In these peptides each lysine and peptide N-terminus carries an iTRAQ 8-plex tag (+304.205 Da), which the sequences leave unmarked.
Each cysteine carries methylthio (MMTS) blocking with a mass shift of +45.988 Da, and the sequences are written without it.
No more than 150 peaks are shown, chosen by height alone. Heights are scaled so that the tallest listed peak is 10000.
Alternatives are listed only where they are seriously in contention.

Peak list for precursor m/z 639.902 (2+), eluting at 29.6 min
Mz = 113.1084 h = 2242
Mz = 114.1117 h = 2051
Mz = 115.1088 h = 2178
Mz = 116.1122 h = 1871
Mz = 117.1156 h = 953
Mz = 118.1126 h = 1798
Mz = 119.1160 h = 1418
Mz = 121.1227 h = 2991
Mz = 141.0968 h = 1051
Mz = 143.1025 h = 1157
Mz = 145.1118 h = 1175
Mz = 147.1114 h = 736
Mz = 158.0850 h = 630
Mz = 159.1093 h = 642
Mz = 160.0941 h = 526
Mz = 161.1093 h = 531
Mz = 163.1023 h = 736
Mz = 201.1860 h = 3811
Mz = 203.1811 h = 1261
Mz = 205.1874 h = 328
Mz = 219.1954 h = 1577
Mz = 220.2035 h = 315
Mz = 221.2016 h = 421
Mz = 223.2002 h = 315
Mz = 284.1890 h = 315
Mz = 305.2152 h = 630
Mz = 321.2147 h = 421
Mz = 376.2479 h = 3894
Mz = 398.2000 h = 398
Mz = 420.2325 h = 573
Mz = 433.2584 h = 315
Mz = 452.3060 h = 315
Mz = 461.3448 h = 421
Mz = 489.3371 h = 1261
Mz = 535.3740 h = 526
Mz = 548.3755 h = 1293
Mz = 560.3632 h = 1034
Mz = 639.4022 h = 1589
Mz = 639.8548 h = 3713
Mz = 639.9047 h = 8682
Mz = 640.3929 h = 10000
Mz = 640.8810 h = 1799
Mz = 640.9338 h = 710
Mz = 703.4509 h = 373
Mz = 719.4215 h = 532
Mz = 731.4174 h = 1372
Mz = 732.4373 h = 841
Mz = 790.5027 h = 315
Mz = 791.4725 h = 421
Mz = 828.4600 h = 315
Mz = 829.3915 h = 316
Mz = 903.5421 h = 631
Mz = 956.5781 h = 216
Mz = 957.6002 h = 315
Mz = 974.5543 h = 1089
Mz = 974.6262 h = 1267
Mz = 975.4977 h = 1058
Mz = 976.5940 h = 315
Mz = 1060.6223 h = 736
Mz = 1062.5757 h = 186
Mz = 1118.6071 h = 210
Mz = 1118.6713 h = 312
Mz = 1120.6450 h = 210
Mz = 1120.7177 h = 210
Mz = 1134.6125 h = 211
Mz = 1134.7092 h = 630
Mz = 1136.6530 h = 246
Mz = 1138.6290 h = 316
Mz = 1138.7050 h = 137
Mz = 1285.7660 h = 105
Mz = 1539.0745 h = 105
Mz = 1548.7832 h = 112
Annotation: 548.3755 y2, 719.4215 y4, 903.5421 y6, 376.2479 b1, 489.3371 b2, 560.3632 b3, 731.4174 b5, 461.3448 a2, 113.1084 reporter ion, 114.1117 reporter ion, 115.1088 reporter ion, 116.1122 reporter ion, 117.1156 reporter ion, 118.1126 reporter ion, 119.1160 reporter ion, 121.1227 reporter ion
Suggested sequence: ALAGNPK
Assignment confidence: 70%
Neutral mass: 1277.789 Da

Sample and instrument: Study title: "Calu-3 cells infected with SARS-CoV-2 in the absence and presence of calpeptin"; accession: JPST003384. Taxonomy: Homo sapiens. Protease: trypsin. Recorded on TripleTOF 5600.